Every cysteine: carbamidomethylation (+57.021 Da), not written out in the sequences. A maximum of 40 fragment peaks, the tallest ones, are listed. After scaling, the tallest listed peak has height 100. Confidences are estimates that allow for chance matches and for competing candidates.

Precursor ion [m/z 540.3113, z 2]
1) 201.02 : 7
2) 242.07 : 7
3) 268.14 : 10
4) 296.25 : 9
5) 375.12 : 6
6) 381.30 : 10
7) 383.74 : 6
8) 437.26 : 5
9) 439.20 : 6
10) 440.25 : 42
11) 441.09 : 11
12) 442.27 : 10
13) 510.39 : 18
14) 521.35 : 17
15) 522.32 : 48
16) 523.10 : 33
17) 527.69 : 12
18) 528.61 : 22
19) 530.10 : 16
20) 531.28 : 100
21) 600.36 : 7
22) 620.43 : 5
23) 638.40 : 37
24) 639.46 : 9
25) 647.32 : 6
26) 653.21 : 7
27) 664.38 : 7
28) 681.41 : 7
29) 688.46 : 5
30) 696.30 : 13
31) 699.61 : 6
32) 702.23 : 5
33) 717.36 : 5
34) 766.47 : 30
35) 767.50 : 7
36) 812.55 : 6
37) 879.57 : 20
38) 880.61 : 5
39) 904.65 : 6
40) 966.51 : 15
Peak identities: 201.02 (b2); 268.14 (y2); 296.25 (b3-H2O); 381.30 (y3); 383.74 (y6^2); 440.25 (y7^2); 510.39 (y4); 531.28 (prec-H2O^2); 620.43 (y5-H2O); 638.40 (y5); 639.46 (y5 13C); 681.41 (b6-H2O); 766.47 (y6); 767.50 (y6 13C); 812.55 (b7); 879.57 (y7); 880.61 (y7 13C); 966.51 (y8)
Candidate peptides:
  ISLQQELSR[+6.0201] (confidence 99%)
Elemental formula: C39[13C]6H80N14O16 | Error: +0.2 ppm | Matched intensity: 57% | Bond coverage: 7 of 8 | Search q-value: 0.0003 | Source protein: Golgin subfamily A member 4 (GOLGA4, Q13439) | Species: Homo sapiens | Precursor neutral mass: 1078.608 Da

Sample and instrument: Species of origin: Homo sapiens. Recorded for this sample: strain: Flp-In T-REx 293; material: cells; time: 3 h induction. The peptides come from proteins digested with trypsin. Recorded on LTQ Orbitrap Elite. Fragment masses are of low resolution, good to about 0.5 m/z.